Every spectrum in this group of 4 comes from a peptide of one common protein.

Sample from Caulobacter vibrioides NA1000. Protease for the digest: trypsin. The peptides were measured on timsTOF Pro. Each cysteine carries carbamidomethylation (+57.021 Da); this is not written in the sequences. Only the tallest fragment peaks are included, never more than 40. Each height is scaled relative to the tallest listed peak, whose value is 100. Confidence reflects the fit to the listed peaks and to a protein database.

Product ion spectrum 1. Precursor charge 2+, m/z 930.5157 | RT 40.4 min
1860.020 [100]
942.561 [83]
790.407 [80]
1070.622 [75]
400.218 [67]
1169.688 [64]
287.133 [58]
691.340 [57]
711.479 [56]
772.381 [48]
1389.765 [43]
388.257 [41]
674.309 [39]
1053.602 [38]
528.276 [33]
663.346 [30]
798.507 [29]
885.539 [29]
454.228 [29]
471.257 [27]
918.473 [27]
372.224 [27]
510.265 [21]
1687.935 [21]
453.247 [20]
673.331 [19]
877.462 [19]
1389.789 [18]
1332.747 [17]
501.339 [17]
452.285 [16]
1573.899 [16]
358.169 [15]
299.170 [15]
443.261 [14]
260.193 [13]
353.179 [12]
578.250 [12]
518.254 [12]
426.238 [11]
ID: TANIAGYVQGSSPLLQIK [firm, 99%]
Labelled peaks: [(260.193, "y2"), (388.257, "y3"), (501.339, "y4"), (711.479, "y6"), (798.507, "y7"), (885.539, "y8"), (942.561, "y9"), (1070.622, "y10"), (1169.688, "y11"), (1332.747, "y12"), (1389.765, "y13"), (1573.899, "y15"), (1687.935, "y16"), (287.133, "b3"), (400.218, "b4"), (471.257, "b5"), (528.276, "b6"), (691.340, "b7"), (790.407, "b8"), (918.473, "b9"), (1053.602, "y10-NH3"), (453.247, "b5-H2O"), (454.228, "b5-NH3"), (510.265, "b6-H2O"), (673.331, "b7-H2O"), (674.309, "b7-NH3"), (372.224, "a4"), (443.261, "a5"), (663.346, "a7"), (1860.020, "precursor"), (299.170, "internal ANI"), (452.285, "internal PLLQ")]

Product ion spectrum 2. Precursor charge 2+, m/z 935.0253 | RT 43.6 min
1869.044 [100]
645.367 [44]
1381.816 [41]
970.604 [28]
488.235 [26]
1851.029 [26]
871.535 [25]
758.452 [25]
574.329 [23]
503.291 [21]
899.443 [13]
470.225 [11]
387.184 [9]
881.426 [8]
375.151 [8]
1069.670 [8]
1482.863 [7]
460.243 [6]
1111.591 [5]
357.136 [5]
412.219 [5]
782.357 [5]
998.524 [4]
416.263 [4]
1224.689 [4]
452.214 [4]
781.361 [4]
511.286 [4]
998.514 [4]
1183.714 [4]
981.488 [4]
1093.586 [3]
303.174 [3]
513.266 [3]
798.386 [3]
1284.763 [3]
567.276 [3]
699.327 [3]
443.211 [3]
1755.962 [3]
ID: LSADTPTNVVLLAASIQR [firm, 99%]
Labelled peaks: [(303.174, "y2"), (416.263, "y3"), (503.291, "y4"), (574.329, "y5"), (645.367, "y6"), (758.452, "y7"), (871.535, "y8"), (970.604, "y9"), (1069.670, "y10"), (1183.714, "y11"), (1284.763, "y12"), (1381.816, "y13"), (1482.863, "y14"), (1755.962, "y17"), (387.184, "b4"), (488.235, "b5"), (899.443, "b9"), (998.514, "b10"), (1111.591, "b11"), (1224.689, "b12"), (470.225, "b5-H2O"), (567.276, "b6-H2O"), (881.426, "b9-H2O"), (981.488, "b10-NH3"), (1093.586, "b11-H2O"), (460.243, "a5"), (1869.044, "precursor"), (375.151, "internal SADT"), (412.219, "internal PTNV"), (511.286, "internal PTNVV")]

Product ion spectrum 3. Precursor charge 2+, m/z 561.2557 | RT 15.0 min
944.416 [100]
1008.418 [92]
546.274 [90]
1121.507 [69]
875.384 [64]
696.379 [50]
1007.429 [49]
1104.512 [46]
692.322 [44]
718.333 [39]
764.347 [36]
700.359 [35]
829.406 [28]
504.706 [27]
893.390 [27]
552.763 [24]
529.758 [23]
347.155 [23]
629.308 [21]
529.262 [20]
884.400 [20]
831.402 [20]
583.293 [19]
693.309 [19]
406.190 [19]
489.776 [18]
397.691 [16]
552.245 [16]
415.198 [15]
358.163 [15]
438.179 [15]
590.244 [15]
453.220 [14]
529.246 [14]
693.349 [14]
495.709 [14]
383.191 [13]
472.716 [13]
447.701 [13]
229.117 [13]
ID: IDEAM(ox)AHYR [firm, 99%]
Labelled peaks: [(546.274, "y4"), (693.309, "y5"), (347.155, "y5^2"), (764.347, "y6"), (893.390, "y7"), (1008.418, "y8"), (504.706, "y8^2"), (229.117, "b2"), (358.163, "b3"), (529.246, "y4-NH3"), (629.308, "y5-CH4SO"), (875.384, "y7-H2O"), (944.416, "y8-CH4SO"), (472.716, "y8-CH4SO^2"), (495.709, "y8-H2O^2"), (552.245, "precursor-H2O^2")]

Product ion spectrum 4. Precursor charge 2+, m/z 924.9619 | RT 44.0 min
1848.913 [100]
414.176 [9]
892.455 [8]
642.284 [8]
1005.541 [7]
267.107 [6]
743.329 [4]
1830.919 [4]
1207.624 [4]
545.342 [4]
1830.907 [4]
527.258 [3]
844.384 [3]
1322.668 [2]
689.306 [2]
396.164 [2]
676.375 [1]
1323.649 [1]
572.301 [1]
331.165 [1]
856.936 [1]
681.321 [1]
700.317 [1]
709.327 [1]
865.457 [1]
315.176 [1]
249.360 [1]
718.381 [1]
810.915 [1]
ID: HEFLDTTLTDMVLSAR [firm, 99%]
Labelled peaks: [(545.342, "y5"), (676.375, "y6"), (892.455, "y8"), (1005.541, "y9"), (1207.624, "y11"), (1322.668, "y12"), (718.381, "y13^2"), (267.107, "b2"), (414.176, "b3"), (527.258, "b4"), (642.284, "b5"), (743.329, "b6"), (844.384, "b7"), (315.176, "y3-H2O"), (396.164, "b3-H2O"), (1848.913, "precursor")]

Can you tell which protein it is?
Potassium binding protein Kbp (CCNA_02779, A0A0H3C9Z0).

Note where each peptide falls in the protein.
LSADTPTNVVLLAASIQR (15-32), IDEAMAHYR (119-127), TANIAGYVQGSSPLLQIK (162-179), HEFLDTTLTDMVLSAR (206-221).

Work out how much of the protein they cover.
61 of 454 residues covered (13%).